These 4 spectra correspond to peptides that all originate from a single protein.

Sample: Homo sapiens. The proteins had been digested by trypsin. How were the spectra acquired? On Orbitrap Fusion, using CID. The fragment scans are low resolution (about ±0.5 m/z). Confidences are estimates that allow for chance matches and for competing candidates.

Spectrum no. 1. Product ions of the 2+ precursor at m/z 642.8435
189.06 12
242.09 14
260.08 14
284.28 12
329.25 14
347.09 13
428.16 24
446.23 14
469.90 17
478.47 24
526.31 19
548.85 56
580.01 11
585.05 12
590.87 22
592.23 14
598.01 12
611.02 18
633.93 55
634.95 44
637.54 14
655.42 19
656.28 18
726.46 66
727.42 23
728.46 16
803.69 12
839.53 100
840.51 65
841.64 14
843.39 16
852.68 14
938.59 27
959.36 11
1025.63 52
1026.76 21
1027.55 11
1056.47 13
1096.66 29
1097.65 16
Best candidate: TSASVLAEELHK, 99%
Fragment ions:
  284.28 y2
  526.31 y4
  655.42 y5
  726.46 y6
  839.53 y7
  938.59 y8
  469.90 y8(2+)
  1025.63 y9
  1096.66 y10
  548.85 y10(2+)
  189.06 b2
  260.08 b3
  347.09 b4
  446.23 b5
  242.09 b3-H2O
  329.25 b4-H2O
  633.93 parent-H2O(2+)
  727.42 y6 isotope
  840.51 y7 isotope
  1026.76 y9 isotope
  1097.65 y10 isotope

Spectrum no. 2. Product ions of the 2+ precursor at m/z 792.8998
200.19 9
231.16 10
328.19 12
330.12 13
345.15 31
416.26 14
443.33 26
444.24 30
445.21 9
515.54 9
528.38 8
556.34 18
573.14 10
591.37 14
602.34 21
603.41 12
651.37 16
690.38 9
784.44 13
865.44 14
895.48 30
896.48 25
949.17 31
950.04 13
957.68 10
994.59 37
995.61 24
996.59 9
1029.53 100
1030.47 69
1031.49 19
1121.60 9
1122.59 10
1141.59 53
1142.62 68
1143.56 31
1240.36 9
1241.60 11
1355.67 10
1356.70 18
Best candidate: TENVFVDEPLIHAT, 99%
Fragment ions:
  328.19 y3
  651.37 y6
  895.48 y8
  994.59 y9
  1141.59 y10
  231.16 b2
  345.15 b3
  444.24 b4
  591.37 b5
  690.38 b6
  416.26 a4
  445.21 b4 isotope
  995.61 y9 isotope

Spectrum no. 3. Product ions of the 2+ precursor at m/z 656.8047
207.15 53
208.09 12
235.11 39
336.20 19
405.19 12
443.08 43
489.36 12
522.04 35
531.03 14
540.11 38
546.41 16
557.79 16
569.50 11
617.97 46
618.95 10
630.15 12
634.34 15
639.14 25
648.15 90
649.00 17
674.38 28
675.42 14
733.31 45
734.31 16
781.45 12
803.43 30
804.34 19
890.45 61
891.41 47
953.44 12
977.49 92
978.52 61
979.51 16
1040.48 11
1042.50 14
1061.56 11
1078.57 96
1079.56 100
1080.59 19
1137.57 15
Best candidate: SFTSSEQELER, 99%
Fragment ions:
  546.41 y4
  674.38 y5
  803.43 y6
  890.45 y7
  977.49 y8
  489.36 y8(2+)
  1078.57 y9
  540.11 y9(2+)
  235.11 b2
  336.20 b3
  1061.56 y9-NH3
  531.03 y9-H2O(2+)
  405.19 b4-H2O
  207.15 a2
  648.15 parent-H2O(2+)
  675.42 y5 isotope
  804.34 y6 isotope
  978.52 y8 isotope

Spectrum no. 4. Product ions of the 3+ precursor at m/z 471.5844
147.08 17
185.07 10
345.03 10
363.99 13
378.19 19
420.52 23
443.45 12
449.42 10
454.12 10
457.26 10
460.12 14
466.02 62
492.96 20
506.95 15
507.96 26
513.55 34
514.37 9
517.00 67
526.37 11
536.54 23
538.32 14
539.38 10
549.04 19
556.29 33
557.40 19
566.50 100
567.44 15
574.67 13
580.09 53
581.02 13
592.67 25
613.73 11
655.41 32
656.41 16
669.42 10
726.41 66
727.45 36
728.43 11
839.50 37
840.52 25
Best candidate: QTSASVLAEELHK, 99%
Fragment ions:
  147.08 y1
  526.37 y4
  655.41 y5
  726.41 y6
  363.99 y6(2+)
  839.50 y7
  420.52 y7(2+)
  513.55 y9(2+)
  549.04 y10(2+)
  592.67 y11(2+)
  457.26 b5-H2O
  669.42 b7-H2O
  556.29 b11-H2O(2+) or b6-H2O
  466.02 parent-H2O(3+)
  656.41 y5 isotope
  727.45 y6 isotope
  840.52 y7 isotope

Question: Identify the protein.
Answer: Kinectin (KTN1, Q86UP2).

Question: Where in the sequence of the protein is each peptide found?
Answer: TENVFVDEPLIHAT (218-231), QTSASVLAEELHK (595-607), TSASVLAEELHK (596-607), SFTSSEQELER (1181-1191).

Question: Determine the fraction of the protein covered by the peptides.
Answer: Together they cover 38 out of 1357 residues (3%).